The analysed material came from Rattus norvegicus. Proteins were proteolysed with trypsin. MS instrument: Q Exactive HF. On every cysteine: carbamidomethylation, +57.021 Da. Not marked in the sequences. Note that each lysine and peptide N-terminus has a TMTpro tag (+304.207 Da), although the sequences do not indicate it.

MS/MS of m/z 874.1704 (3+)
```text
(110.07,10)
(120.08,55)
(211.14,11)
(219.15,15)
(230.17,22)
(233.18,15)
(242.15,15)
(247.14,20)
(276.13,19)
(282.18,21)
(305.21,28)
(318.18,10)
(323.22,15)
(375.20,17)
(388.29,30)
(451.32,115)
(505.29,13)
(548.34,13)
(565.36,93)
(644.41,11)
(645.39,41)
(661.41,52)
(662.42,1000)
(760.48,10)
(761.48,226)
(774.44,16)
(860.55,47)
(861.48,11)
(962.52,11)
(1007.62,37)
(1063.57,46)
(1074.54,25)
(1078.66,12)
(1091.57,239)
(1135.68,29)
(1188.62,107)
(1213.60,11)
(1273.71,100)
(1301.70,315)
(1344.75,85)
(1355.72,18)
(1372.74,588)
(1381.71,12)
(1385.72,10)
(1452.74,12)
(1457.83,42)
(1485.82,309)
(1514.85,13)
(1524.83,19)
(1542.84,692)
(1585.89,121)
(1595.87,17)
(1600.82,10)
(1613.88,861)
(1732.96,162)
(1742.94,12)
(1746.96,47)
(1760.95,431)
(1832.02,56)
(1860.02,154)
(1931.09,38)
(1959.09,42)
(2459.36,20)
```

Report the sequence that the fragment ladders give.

A neutral mass of 2619.489 Da follows from the precursor at m/z 874.1704 with charge 3+.

Here is the y series, read from the C-terminus and starting from water plus a proton (19.018):
y1 451.32: +432.30 = K(+304.21)
y2 565.36: +114.04 = N
y3 662.42: +97.06 = P
y4 761.48: +99.06 = V
y5 860.55: +99.07 = V
y6 1007.62: +147.07 = F
y7 1078.66: +71.04 = A
y8 1135.68: +57.02 = G
From: last y ion; to: whole peptide (MH+); difference: 1484.82 = residues left unassigned

Reading from the N-terminal end, the b series starts at a proton (1.007):
b(n) 774.44: +773.43 = residues left unassigned
b(n) 861.48: +87.04 = S
b(n) 962.52: +101.04 = T
b(n) 1091.57: +129.05 = E
b(n) 1188.62: +97.05 = P
b(n) 1301.70: +113.08 = L/I
b(n) 1372.74: +71.04 = A
b(n) 1485.82: +113.08 = L/I
b(n) 1542.84: +57.02 = G
b(n) 1613.88: +71.04 = A
b(n) 1760.95: +147.07 = F
b(n) 1860.02: +99.07 = V
b(n) 1959.09: +99.07 = V
From the last b ion to the whole peptide (MH+ - H2O): 643.40 = residues left unassigned

Result: [gap 773.43]STEPLALGAFVVPNK, incomplete where a mass is shown. L = Leu or Ile.

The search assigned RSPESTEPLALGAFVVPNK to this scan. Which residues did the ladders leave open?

773.43 Da is (tmtpro)-RSPE, whose residues add up to 773.436.
Peptide mass: 2619.488 Da (calculated).

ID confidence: 99%
Fragment matches:
ion	m/z
F immonium	120.08
int(PL)	211.14
int(FV-28)	219.15
int(ALG)	242.15
int(FV)	247.14
int(GAF)	276.13
int(PLA)	282.18
tag ion	305.21
int(AFV)	318.18
int(GAFV)	375.20
y_1	451.32
y_2	565.36
y_3-18	644.41
y_3	662.42
y_4	761.48
b_4	774.44
y_5	860.55
b_5	861.48
b_6	962.52
y_6	1007.62
a_7	1063.57
b_7-17	1074.54
y_7	1078.66
b_7	1091.57
y_8	1135.68
b_8	1188.62
a_9	1273.71
b_9	1301.70
a_10	1344.75
b_10-17	1355.72
b_10	1372.74
a_11	1457.83
b_11	1485.82
a_12	1514.85
b_12-18	1524.83
b_12	1542.84
a_13	1585.89
b_13-18	1595.87
b_13	1613.88
a_14	1732.96
b_14-18	1742.94
b_14	1760.95
a_15	1832.02
b_15	1860.02
a_16	1931.09
b_16	1959.09